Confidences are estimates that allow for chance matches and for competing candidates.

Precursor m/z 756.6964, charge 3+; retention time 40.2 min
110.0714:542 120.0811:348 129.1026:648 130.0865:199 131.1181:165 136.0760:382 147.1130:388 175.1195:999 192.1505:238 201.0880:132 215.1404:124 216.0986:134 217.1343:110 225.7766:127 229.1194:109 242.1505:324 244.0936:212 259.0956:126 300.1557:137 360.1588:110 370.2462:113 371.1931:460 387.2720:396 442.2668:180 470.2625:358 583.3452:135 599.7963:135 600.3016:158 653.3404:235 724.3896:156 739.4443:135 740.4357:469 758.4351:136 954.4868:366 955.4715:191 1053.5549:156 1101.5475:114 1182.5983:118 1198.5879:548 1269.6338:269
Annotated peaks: 147.1130: y1; 653.3404: y6; 1101.5475: y10; 1198.5879: y11; 599.7963: y11++; 1269.6338: y12; 242.1505: b2; 129.1026: y1-H2O; 130.0865: y1-NH3; 300.1557: int. ADI; 360.1588: int. PFD; 371.1931: int. ADIA; 110.0714: immonium H; 120.0811: immonium F; 600.3016: y11++ M+1
Call: IQADIAEEEAPFDVSPHSANK
Assignment confidence: high, 90%
Chemical formula: C98H150N26O36
Share of listed intensity explained: 44%
Bonds covered: 6 of 20
Order not shown by the fragments: I1-Q2, A3-E9, F12-S15, P16-N20

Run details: Cleavage enzyme: trypsin. MS/MS fragmentation: HCD.